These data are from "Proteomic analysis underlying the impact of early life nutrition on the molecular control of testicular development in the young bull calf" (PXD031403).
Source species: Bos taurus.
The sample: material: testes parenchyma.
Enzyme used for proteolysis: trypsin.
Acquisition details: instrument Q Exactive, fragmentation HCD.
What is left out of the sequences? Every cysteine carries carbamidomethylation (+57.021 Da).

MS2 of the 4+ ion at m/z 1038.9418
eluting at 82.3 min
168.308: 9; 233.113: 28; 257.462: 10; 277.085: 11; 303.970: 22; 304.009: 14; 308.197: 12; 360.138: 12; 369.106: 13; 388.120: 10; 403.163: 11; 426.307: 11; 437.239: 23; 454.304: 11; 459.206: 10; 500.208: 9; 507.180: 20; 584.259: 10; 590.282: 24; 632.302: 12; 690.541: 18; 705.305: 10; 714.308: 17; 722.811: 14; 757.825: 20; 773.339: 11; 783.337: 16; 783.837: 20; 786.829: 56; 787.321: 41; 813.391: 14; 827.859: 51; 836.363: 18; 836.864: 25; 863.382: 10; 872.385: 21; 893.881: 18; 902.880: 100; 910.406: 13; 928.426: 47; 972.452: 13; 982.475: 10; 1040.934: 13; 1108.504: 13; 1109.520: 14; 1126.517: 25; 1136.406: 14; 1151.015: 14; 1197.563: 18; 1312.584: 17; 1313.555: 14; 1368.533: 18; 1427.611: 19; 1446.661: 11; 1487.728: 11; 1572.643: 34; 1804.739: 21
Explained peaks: 233.113 -> y2 +VD, 1368.533 -> y12, 1804.739 -> y16, 902.880 -> y16++, 1040.934 -> y18++ +EM(ox), 454.304 -> b5, 813.391 -> b8 +DED, 928.426 -> b9 +D, 1126.517 -> b11 +PT, 1197.563 -> b12 +A, 1312.584 -> b13 +D, 1427.611 -> b14 +D, 893.881 -> y16-H2O++, 910.406 -> b9-H2O, 1108.504 -> b11-H2O, 426.307 -> a5, 308.197 -> internal PPL, 360.138 -> internal TEE, 437.239 -> internal PPLE, 459.206 -> internal VTEE
Peptide candidates:
* LGLGIDEDDPTADDSSAAVTEEM(ox)PPLEGDDDTSRMEEVD [highly likely]
Modified residues: oxidation on M23
Theoretical neutral mass: 4151.7318 Da
Error: +1.5 ppm
Intensity explained: 40%
Bonds covered: 11 of 38
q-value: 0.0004
Protein match: Heat shock protein HSP 90-alpha (HSP90AA1, Q76LV2)
Protein's organism: Bos taurus
Stretches of unproven order: L1-I5, D6-D8, P10-T11, S15-E21, E22-M23, P24-E27, G28-E37, V38-D39